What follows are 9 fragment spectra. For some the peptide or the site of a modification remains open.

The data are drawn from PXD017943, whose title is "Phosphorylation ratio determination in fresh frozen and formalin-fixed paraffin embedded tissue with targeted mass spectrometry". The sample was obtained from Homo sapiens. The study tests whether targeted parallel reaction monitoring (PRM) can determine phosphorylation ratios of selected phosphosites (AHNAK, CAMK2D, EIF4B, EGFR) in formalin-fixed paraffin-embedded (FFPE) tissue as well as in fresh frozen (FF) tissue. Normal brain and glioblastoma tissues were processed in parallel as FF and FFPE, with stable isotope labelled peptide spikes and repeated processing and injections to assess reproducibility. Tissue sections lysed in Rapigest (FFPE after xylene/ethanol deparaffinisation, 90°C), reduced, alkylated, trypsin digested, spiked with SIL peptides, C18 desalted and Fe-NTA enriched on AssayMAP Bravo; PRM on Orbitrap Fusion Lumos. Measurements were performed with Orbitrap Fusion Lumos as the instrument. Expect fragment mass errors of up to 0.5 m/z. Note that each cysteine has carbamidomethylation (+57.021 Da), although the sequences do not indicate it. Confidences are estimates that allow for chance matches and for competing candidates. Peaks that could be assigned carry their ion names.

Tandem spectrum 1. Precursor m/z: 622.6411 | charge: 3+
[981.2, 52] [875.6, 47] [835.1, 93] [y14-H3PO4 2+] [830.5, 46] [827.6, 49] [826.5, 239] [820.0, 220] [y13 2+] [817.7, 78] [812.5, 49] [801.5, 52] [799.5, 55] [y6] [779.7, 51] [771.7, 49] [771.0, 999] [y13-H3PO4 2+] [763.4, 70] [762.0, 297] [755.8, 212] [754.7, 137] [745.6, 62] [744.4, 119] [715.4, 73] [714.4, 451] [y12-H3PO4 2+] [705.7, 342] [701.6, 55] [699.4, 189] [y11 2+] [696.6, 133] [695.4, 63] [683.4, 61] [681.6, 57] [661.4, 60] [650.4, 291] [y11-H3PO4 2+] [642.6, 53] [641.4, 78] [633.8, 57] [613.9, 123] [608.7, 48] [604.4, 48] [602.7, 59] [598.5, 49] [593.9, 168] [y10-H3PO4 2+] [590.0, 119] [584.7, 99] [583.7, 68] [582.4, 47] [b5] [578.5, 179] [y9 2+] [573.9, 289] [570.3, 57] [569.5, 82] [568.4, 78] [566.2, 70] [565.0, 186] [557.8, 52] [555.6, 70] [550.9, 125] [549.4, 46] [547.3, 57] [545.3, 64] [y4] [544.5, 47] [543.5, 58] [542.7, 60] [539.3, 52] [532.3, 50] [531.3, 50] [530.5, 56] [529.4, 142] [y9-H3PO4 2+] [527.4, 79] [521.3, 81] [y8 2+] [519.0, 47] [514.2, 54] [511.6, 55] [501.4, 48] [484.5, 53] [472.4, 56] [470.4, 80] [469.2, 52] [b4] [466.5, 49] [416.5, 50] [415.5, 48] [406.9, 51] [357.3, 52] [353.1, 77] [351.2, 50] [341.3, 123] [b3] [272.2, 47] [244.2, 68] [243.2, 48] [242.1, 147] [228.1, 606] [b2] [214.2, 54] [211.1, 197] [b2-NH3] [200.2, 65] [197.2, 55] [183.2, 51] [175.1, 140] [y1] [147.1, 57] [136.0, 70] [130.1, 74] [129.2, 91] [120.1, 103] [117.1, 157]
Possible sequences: {"VQIQLENLESS(ph)VRDR": 0.60, "VQIQLENLES(ph)SVRDR": 0.40}
Organism: Homo sapiens

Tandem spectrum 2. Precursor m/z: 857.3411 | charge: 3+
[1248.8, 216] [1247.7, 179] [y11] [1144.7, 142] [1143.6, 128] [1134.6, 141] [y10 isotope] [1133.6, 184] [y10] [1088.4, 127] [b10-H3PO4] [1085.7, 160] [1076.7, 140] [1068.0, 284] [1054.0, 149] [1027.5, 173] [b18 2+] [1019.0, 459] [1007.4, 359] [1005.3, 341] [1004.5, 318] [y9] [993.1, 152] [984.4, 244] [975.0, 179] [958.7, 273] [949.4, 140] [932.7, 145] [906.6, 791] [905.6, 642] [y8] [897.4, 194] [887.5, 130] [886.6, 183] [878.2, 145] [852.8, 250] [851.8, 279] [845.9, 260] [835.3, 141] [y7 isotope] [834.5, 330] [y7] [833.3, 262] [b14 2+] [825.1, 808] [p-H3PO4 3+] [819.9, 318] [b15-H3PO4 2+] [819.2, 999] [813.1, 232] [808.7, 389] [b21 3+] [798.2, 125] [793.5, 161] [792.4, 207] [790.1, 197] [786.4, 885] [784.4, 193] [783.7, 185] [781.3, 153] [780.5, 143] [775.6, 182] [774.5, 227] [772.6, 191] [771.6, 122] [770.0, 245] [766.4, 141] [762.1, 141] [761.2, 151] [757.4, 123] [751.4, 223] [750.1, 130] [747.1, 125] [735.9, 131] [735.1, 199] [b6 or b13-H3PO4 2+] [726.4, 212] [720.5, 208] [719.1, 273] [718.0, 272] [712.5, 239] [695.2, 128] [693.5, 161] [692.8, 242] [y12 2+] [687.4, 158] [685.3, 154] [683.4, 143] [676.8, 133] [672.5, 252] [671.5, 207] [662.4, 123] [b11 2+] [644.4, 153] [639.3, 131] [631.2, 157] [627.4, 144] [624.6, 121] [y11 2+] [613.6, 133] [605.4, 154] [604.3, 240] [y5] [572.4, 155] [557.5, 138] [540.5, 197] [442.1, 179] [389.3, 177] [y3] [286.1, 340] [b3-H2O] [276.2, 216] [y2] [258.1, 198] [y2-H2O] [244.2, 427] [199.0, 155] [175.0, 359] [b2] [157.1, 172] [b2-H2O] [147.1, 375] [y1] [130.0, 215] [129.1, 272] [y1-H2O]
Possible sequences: {"SSES(ph)S(ph)PNHSLHNEVADDSQLEK": 0.35, "SSESS(ph)PNHS(ph)LHNEVADDSQLEK": 0.30, "SS(ph)ESS(ph)PNHSLHNEVADDSQLEK": 0.10, "SSES(ph)SPNHS(ph)LHNEVADDSQLEK": 0.10, "something else": 0.15}
Organism: Homo sapiens

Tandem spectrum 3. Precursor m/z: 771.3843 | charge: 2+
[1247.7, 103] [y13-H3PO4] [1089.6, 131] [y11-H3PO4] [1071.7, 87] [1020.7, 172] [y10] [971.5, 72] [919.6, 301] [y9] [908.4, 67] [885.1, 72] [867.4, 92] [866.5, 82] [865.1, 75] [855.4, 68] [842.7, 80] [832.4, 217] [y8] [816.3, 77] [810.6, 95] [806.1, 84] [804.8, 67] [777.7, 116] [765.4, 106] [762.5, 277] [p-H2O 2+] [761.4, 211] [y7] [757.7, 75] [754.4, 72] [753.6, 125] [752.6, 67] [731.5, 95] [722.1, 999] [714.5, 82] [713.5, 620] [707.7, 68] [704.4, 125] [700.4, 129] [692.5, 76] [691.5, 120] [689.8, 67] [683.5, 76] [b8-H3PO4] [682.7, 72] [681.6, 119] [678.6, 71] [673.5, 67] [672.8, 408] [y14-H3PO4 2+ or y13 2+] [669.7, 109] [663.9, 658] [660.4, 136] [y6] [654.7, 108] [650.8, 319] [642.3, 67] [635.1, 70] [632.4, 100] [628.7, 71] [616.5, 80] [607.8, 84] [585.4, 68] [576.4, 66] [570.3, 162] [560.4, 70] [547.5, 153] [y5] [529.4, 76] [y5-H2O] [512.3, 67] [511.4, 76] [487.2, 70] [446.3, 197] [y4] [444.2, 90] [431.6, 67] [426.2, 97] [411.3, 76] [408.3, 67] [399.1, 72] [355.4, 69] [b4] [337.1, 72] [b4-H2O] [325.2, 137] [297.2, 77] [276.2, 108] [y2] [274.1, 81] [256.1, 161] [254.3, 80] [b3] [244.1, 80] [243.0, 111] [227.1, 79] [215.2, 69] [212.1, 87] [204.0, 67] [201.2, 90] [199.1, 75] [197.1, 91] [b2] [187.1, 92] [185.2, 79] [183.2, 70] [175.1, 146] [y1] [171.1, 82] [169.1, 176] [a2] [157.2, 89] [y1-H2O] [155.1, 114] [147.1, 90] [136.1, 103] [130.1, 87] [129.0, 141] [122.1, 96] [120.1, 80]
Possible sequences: {"VPGTS(ph)TSATLTGLTR": 0.85, "VPGT(ph)STSATLTGLTR": 0.10}
Calculated monoisotopic mass: 1540.7498 Da
Mass error: +2.8 ppm
Organism: Homo sapiens

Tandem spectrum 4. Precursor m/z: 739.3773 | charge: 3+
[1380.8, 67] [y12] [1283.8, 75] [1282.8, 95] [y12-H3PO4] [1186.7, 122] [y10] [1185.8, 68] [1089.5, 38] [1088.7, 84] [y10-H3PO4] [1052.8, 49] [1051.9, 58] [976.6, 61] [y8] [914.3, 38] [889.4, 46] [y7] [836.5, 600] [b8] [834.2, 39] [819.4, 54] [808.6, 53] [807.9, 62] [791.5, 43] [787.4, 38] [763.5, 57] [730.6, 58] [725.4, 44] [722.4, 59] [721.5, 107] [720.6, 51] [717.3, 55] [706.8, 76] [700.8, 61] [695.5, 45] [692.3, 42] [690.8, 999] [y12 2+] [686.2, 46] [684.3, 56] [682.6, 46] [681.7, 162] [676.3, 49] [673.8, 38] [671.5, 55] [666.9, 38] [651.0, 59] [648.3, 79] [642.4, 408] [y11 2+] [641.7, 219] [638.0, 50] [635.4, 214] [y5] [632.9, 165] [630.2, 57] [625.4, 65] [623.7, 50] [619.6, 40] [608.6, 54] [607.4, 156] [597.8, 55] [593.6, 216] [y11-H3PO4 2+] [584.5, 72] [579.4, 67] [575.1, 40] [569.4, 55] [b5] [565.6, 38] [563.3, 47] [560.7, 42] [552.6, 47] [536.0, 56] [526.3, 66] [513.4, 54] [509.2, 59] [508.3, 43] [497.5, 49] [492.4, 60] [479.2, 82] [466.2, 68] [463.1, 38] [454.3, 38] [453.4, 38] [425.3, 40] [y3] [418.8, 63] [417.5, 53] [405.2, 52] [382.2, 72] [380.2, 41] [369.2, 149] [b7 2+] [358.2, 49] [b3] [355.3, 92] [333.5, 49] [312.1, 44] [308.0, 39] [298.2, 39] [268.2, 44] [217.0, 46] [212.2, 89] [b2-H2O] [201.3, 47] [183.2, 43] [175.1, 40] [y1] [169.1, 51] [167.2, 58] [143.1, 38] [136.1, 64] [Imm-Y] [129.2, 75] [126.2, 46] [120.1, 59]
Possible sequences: {"TQKPNPAVPPPLSS(ph)SPLYSR": 0.65, "TQKPNPAVPPPLSSS(ph)PLYSR": 0.15, "TQKPNPAVPPPLS(ph)SSPLYSR": 0.15}
Organism: Homo sapiens

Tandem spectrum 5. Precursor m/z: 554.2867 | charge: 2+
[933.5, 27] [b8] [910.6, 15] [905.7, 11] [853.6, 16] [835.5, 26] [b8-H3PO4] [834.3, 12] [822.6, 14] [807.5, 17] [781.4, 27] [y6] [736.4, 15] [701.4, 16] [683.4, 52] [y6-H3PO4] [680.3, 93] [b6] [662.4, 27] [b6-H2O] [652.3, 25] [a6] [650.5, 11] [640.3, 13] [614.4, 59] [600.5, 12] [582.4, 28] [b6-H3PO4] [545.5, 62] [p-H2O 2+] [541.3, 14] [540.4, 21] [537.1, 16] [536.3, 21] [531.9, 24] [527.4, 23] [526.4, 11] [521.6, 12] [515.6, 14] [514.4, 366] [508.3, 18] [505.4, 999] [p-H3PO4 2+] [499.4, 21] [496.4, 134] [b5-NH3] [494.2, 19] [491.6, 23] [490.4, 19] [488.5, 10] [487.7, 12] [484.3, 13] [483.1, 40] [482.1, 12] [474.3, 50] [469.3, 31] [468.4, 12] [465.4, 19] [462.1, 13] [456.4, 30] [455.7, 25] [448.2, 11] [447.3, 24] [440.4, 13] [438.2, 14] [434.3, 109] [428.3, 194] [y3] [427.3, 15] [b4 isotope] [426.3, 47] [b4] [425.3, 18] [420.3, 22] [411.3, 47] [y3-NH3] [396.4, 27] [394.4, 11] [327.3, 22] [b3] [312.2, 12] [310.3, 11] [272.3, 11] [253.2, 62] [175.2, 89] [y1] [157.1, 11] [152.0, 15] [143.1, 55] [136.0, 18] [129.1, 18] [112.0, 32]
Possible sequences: {"TKPVSS(ph)RPR": 0.50, "T(ph)KPVSSRPR": 0.25, "TKPVS(ph)SRPR": 0.20}
Organism: Homo sapiens

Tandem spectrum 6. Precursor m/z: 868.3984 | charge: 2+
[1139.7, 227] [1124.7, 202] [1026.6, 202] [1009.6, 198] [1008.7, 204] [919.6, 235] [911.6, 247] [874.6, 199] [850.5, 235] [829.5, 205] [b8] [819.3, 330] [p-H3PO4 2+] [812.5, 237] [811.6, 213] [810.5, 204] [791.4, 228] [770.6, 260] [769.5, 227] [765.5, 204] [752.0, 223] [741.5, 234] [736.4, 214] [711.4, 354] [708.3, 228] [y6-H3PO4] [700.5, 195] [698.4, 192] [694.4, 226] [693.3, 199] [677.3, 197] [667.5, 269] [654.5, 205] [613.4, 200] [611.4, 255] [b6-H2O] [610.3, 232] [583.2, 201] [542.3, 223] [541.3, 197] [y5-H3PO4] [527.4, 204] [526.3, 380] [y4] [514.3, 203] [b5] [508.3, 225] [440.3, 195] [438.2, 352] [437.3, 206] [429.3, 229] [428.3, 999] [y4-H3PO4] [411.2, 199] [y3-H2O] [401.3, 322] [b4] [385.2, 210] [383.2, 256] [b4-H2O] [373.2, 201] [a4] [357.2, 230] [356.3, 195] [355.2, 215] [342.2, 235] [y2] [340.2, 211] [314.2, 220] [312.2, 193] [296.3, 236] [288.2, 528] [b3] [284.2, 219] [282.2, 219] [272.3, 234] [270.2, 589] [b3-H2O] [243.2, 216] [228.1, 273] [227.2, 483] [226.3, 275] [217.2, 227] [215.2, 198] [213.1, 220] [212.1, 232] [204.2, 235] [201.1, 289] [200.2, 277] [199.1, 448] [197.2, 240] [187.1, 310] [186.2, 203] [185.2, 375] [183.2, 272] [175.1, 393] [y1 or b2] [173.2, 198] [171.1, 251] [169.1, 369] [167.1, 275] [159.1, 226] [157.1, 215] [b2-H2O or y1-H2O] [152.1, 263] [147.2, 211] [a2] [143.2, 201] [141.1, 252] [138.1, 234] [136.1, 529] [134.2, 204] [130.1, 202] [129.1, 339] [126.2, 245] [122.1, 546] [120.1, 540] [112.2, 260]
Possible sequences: {"SSLLLDTVTS(ph)IPSS(ph)R": 0.55, "SSLLLDTVTS(ph)IPS(ph)SR": 0.15, "SSLLLDT(ph)VTSIPSS(ph)R": 0.10, "SSLLLDTVT(ph)SIPSS(ph)R": 0.05}
Organism: Homo sapiens

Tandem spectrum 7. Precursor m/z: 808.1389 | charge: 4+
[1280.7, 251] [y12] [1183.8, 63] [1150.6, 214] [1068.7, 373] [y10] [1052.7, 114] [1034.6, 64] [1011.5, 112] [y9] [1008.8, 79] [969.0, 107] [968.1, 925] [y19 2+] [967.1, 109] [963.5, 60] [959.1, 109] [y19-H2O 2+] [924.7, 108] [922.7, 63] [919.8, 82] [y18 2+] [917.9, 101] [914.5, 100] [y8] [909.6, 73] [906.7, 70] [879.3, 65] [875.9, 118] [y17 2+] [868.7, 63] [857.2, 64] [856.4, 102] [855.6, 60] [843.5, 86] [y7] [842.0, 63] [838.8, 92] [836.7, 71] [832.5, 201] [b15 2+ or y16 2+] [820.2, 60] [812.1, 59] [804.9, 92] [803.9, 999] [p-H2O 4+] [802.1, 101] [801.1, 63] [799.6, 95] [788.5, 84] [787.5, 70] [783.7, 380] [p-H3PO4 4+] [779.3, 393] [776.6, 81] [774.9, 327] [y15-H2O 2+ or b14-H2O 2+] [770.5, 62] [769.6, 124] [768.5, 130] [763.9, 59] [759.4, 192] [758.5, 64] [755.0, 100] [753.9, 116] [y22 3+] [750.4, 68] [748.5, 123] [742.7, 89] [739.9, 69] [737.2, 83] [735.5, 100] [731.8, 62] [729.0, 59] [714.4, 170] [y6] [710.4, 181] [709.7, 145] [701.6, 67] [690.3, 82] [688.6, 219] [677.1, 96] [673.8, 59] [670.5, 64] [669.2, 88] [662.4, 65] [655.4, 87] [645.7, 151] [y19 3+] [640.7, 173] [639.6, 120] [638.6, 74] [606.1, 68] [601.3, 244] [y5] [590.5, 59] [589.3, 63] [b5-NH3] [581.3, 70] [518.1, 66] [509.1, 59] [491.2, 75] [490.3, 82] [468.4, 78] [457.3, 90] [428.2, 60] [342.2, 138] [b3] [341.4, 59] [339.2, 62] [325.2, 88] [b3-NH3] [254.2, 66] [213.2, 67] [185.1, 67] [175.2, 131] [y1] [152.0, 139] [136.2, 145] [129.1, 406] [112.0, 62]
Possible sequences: {"QGRPS(ph)PTS(ph)PVKPSSPASKPDGPAELPLTDR": 0.80, "QGRPSPT(ph)S(ph)PVKPSSPASKPDGPAELPLTDR": 0.10, "QGRPS(ph)PT(ph)SPVKPSSPASKPDGPAELPLTDR": 0.05}
Organism: Homo sapiens

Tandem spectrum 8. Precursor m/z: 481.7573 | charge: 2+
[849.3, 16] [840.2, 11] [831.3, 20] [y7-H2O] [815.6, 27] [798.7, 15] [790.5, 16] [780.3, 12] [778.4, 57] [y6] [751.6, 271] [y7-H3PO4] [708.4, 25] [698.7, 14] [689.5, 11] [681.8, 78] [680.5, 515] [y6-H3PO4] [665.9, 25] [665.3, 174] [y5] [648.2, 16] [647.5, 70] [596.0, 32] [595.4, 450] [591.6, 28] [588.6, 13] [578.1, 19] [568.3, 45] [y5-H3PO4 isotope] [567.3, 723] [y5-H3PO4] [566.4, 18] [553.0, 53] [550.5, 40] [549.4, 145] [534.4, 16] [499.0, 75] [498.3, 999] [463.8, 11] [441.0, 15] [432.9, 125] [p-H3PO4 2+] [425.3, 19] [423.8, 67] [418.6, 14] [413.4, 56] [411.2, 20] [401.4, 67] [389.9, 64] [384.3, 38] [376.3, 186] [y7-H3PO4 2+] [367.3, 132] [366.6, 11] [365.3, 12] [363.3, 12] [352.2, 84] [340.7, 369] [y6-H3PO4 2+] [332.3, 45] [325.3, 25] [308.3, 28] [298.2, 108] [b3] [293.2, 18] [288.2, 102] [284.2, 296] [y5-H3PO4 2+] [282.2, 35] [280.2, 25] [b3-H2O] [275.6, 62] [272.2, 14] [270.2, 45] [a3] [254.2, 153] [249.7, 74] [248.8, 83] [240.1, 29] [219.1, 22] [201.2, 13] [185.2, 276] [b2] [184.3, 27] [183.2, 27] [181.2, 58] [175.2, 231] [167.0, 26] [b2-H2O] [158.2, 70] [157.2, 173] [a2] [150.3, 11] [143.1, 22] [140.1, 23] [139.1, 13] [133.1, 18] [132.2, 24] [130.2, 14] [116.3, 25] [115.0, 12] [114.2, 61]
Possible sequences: {"LALLHS(ph)TK": 0.50, "LALLHST(ph)K": 0.45}

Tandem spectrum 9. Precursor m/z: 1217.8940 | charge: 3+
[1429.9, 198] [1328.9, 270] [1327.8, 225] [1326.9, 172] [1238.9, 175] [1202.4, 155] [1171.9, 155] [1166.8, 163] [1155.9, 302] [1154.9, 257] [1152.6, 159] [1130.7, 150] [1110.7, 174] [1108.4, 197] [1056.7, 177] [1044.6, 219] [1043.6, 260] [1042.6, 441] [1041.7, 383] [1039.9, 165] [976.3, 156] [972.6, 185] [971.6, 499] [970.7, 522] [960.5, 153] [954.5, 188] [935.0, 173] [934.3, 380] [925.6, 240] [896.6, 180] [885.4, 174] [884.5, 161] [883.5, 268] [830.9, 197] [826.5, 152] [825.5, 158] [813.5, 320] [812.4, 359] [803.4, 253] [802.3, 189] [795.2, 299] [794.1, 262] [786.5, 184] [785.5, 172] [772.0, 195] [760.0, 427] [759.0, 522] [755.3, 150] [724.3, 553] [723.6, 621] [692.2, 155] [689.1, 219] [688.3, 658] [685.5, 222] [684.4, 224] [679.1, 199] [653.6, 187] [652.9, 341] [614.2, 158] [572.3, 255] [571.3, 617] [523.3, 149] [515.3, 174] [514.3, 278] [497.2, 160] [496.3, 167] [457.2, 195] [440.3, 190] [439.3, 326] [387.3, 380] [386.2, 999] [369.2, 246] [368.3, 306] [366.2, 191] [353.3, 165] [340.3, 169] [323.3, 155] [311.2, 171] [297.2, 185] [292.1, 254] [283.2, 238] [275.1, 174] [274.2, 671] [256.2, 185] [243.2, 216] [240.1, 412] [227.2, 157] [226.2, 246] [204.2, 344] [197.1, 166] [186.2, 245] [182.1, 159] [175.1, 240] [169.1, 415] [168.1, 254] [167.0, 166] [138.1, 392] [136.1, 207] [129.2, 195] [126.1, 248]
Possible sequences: none found